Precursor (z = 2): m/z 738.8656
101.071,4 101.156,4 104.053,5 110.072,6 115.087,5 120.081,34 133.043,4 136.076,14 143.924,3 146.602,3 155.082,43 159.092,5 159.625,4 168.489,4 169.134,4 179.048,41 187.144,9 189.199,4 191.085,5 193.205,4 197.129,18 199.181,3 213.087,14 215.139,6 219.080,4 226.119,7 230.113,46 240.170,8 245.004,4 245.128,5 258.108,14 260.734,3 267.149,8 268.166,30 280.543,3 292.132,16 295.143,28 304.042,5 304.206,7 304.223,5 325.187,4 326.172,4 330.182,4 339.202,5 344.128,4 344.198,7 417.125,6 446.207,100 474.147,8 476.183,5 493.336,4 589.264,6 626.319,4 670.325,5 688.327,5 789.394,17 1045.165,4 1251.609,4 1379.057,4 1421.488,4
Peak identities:
101.071 immonium Q
104.053 immonium M
120.081 immonium F
133.043 immonium C(cam)
179.048 y1
191.085 a2
219.080 b2
268.166 internal-PGI
292.132 y2
344.198 internal-VFP
446.207 y4
476.183 b4
589.264 b5
670.325 b6-H2O
688.327 b6
789.394 y7
First choice: SMEQIVFPVPGIC[Carbamidomethyl] 99%
Modifications: carbamidomethylation on C13 | Elemental formula: C66H105N15O19S2 | Monoisotopic mass: 1475.7153 Da | Share of listed intensity explained: 45% | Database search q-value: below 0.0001 | Protein: Inositol 1,4,5-trisphosphate-gated calcium channel ITPR3 (ITPR3, Q14573) | Location: 2132-2144 | Species: Homo sapiens | Stretches of unproven order: S1-M2, E3-Q4, F7-V9, P10-G11

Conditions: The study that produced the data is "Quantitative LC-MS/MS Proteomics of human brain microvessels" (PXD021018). Taxonomy: Homo sapiens. Sample conditions: material: brain microvessels; extract: tryptic peptides (FASP). Peptides were produced with trypsin as the protease. MS/MS on Q Exactive HF, fragmentation by HCD.